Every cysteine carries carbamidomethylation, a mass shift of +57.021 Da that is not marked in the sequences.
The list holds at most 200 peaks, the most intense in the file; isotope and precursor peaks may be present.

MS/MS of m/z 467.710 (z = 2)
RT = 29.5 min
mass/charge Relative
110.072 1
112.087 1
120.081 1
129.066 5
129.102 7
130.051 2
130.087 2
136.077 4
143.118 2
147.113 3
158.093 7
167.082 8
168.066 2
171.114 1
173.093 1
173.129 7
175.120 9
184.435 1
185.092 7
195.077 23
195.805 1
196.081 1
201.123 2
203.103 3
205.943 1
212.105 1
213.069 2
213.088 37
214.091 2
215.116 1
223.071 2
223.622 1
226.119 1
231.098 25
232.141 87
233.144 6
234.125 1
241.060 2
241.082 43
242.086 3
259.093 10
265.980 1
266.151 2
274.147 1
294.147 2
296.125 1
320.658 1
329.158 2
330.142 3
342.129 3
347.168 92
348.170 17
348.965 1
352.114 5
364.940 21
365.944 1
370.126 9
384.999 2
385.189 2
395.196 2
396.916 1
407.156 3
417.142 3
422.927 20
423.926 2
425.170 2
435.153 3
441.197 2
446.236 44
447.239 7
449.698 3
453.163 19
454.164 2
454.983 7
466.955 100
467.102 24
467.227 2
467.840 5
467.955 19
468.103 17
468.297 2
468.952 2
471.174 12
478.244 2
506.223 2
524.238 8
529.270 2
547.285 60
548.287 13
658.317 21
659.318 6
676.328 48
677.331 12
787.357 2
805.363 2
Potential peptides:
#1 EEQ[+0.9840]TVDGR (99%)
Protein match: Cellular retinoic acid-binding protein 2 (CRABP2, P29373)
Measured neutral mass: 933.405 Da
Order not fixed by the main ion series: none
Fragment ions: 112.087 is Imm-R-NH3, 158.093 is y1-NH3, 173.129 is internal-TV-CO, 175.120 is y1, 201.123 is internal-TV, 215.116 is y2-NH3, 223.622 is y4^2, 231.098 is a2, 232.141 is y2, 233.144 is y2 M+1, 241.082 is b2-H2O, 242.086 is b2-H2O M+1, 259.093 is b2, 274.147 is y5^2, 329.158 is y3-H2O, 330.142 is y3-NH3, 347.168 is y3, 348.170 is y3 M+1, 370.126 is b3-H2O, 446.236 is y4, 447.239 is y4 M+1, 471.174 is b4-H2O, 529.270 is y5-H2O, 547.285 is y5, 548.287 is y5 M+1, 658.317 is y6-H2O, 659.318 is y6-H2O M+1, 676.328 is y6, 677.331 is y6 M+1, 787.357 is y7-H2O, 805.363 is y7

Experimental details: The sample comes from Homo sapiens. The fragmentation method was HCD.